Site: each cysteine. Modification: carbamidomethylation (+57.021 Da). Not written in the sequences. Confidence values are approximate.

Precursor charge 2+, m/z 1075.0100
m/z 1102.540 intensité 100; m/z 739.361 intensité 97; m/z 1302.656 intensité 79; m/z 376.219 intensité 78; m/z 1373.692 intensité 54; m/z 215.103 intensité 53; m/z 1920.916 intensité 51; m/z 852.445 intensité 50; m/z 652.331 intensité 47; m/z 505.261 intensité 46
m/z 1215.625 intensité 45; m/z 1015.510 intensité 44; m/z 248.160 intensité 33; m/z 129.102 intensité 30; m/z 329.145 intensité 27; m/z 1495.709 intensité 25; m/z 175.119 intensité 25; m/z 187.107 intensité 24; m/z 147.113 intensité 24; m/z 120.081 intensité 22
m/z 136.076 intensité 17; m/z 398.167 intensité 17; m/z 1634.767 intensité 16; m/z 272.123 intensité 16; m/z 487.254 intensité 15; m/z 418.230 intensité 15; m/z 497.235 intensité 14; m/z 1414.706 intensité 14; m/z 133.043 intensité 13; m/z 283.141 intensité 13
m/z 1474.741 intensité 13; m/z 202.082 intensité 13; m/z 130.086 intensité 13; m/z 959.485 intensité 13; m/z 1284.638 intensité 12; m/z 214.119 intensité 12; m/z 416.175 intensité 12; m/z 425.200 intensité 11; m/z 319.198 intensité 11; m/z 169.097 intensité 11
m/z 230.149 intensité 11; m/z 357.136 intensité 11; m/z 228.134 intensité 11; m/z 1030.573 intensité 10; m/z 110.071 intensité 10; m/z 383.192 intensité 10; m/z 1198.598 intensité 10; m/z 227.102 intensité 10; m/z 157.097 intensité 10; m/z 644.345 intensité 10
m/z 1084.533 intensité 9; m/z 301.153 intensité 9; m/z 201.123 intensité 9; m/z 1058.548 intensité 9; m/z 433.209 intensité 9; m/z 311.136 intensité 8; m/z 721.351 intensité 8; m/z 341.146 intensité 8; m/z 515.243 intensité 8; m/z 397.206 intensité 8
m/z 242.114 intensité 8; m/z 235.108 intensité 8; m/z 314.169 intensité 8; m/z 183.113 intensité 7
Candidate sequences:
* VDVGGSCTASLSYLSFEGATK [99%]
Modifications: only the fixed ones | Share of listed intensity explained: 77% | Bond coverage: 17 of 20 | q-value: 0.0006 | Protein's organism: Spodoptera frugiperda | Neutral mass: 2148.005 Da
Peaks accounted for: 120.081 (imm. F), 129.102 (y1-H2O), 130.086 (y1-NH3), 133.043 (imm. C(cam)), 136.076 (imm. Y), 147.113 (y1), 157.097 (internal VG), 183.113 (internal SL-H2O), 187.107 (a2), 201.123 (internal SL), 202.082 (internal GGS), 214.119 (internal VGG), 215.103 (b2), 230.149 (y2-H2O), 235.108 (internal SF), 248.160 (y2), 272.123 (internal DVG), 301.153 (internal VGGS), 314.169 (b3), 319.198 (y3), 329.145 (internal DVGG), 376.219 (y4), 487.254 (y5-H2O), 497.235 (b6-H2O), 505.261 (y5), 515.243 (b6), 652.331 (y6), 721.351 (y7-H2O), 739.361 (y7), 852.445 (y8), 1015.510 (y9), 1084.533 (y10-H2O), 1102.540 (y10), 1198.598 (y11-NH3), 1215.625 (y11), 1284.638 (y12-H2O), 1302.656 (y12), 1373.692 (y13), 1474.741 (y14), 1634.767 (y15)

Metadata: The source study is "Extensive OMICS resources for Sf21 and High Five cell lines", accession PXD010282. Species listed for the study: Spodoptera frugiperda and Trichoplusia ni. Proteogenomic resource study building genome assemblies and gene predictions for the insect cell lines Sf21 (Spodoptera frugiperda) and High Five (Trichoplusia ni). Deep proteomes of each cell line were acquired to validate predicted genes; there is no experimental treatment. The digestion used trypsin. These are deconvoluted peaks, so an ion of higher charge, the precursor included, can appear at its 1+ m/z.